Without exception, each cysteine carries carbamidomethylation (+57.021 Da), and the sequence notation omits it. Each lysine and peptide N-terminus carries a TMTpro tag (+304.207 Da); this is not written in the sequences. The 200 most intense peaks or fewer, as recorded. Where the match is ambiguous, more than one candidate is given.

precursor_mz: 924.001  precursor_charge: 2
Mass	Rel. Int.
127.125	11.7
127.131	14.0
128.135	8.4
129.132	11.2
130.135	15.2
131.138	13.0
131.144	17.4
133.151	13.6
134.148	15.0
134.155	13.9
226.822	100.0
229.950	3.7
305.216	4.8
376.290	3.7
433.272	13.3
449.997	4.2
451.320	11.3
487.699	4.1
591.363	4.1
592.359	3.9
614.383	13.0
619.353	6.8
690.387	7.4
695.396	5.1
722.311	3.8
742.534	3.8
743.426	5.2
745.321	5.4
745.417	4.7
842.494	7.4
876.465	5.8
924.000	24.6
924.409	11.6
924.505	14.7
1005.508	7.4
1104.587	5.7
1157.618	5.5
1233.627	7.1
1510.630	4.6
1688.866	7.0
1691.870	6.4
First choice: QWAWEVEYK
Est. probability: 99%
Modifications: only the fixed ones
Formula: C76[13C]14H129N15[15N]4O22
Monoisotopic mass: 1845.9911 Da
Intensity explained: 62%
Bonds covered: 8 of 8
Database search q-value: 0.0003
Protein match: Cytochrome c oxidase subunit 2 (ctaC, Q6MR15)
Protein positions: 113-121
Species: Bdellovibrio bacteriovorus
Neutral mass: 1845.987 Da
Stretches of unproven order: none
Peaks accounted for: 924.000 parent(2+); 131.144 reporter ion; 130.135 reporter ion; 134.148 reporter ion; 924.505 parent(2+)+i; 127.131 reporter ion; 134.155 reporter ion; 133.151 reporter ion; 433.272 b1; 614.383 y2; 131.138 reporter ion; 127.125 reporter ion; 451.320 y1; 129.132 reporter ion; 128.135 reporter ion; 690.387 b3; 842.494 y4; 1005.508 b5; 1233.627 b7; 619.353 b2; 876.465 b4; 1104.587 b6; 1157.618 y6; 743.426 y3; 305.216 whole tag; 591.363 a2

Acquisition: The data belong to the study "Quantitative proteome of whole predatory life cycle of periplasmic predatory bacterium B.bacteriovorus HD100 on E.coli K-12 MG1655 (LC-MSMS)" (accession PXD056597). Taxonomy: Bdellovibrio bacteriovorus HD100. Digestion: trypsin. For these measurements the instrument was Orbitrap Fusion Lumos.